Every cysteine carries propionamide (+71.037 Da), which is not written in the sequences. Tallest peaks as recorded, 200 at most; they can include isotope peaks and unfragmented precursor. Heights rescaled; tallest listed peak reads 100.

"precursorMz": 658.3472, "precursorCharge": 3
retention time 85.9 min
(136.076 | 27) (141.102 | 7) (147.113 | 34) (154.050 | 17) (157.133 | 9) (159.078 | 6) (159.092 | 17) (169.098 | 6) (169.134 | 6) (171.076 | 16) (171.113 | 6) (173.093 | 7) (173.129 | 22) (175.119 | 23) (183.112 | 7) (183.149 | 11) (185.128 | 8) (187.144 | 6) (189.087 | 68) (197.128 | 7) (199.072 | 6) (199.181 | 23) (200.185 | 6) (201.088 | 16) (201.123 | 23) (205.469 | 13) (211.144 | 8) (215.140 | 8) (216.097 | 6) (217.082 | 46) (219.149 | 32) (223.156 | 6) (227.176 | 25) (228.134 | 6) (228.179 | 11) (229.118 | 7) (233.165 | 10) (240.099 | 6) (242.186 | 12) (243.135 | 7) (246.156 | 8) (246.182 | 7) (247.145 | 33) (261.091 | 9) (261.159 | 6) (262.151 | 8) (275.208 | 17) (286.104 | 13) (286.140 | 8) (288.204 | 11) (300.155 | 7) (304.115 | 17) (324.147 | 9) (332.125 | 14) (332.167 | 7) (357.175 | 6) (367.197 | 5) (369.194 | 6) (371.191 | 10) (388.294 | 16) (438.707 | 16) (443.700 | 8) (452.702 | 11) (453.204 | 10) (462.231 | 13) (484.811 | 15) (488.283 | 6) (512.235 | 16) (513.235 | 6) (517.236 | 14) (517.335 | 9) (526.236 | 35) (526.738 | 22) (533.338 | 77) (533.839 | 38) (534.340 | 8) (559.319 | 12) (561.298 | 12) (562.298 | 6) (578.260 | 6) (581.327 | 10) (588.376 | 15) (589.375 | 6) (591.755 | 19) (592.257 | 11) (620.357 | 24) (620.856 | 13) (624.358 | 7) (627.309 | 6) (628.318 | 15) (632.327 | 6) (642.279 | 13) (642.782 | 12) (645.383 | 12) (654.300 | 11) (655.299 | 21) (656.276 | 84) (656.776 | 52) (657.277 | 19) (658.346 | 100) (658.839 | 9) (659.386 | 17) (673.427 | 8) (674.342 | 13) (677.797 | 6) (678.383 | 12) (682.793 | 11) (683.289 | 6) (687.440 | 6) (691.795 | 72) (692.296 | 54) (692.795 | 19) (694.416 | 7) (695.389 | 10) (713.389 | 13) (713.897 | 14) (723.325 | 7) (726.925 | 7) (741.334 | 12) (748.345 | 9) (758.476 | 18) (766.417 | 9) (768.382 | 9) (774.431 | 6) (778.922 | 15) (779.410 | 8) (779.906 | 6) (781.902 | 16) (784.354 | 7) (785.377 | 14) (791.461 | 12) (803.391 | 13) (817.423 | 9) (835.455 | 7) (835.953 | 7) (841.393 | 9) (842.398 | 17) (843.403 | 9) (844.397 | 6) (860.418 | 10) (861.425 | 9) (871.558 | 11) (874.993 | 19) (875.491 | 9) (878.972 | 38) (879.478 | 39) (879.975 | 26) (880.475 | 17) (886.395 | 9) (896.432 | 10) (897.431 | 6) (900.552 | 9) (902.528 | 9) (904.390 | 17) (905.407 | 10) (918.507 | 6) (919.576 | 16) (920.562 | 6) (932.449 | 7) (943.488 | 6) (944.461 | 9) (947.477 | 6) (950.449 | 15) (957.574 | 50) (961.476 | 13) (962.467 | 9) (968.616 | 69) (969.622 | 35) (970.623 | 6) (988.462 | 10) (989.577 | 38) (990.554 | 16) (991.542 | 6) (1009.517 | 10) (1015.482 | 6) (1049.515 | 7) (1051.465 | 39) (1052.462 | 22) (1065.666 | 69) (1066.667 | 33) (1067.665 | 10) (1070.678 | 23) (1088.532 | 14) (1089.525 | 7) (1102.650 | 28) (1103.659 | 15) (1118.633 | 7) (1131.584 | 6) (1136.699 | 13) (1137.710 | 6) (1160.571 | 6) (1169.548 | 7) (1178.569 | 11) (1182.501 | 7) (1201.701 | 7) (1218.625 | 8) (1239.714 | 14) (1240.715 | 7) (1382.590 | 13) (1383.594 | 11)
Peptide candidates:
* SESLMWHISSQVAELKK (prob. 99%)
Modifications: none; Calculated monoisotopic mass: 1972.0088 Da; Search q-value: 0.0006; From protein: Nck-associated protein 1 (NCKAP1, Q9Y2A7); Residues: 852-868; Taxon: Homo sapiens; Observed mass: 1972.020 Da; Specificity: one end was not made by the enzyme; Order not fixed by the main ion series: S10-Q11
Peak annotations:
m/z 147.113: y1
m/z 159.092: imm(W)
m/z 189.087: a2
m/z 199.072: b2-H2O
m/z 217.082: b2
m/z 275.208: y2
m/z 286.104: b3-H2O
m/z 300.155: int(VAE)
m/z 304.115: b3
m/z 332.167: int(SLM)
m/z 388.294: y3
m/z 517.335: y4
m/z 588.376: y5
m/z 589.375: y5 isotope
m/z 620.357: y11^2+
m/z 620.856: y11^2+ isotope
m/z 658.346: p^3+
m/z 687.440: y6
m/z 713.389: y12^2+
m/z 713.897: y12^2+ isotope
m/z 778.922: y13^2+
m/z 784.354: b14-H2O^2+
m/z 835.455: y14^2+
m/z 835.953: y14^2+ isotope
m/z 841.393: b15-NH3^2+
m/z 878.972: y15^2+
m/z 879.478: y15^2+ isotope
m/z 879.975: y15^2+ 2nd isotope
m/z 880.475: y15^2+ 3rd isotope
m/z 902.528: y8
m/z 943.488: y16^2+
m/z 989.577: y9
m/z 1102.650: y10
m/z 1103.659: y10 isotope
m/z 1239.714: y11
m/z 1240.715: y11 isotope

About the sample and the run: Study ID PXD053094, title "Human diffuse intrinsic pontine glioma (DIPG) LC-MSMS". The sample was taken from Homo sapiens. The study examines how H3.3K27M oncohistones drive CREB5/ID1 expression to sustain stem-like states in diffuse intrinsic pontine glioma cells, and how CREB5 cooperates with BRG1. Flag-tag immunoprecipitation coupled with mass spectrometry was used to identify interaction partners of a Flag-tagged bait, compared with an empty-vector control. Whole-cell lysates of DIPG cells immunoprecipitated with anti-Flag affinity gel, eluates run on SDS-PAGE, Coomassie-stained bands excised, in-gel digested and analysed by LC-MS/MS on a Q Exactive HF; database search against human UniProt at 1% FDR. Conditions of this sample: material: anti-Flag immunoprecipitate from whole-cell lysate; extract: Flag affinity pull-down, SDS-PAGE gel bands. Protease used: trypsin. Acquisition details: instrument Q Exactive HF, fragmentation HCD.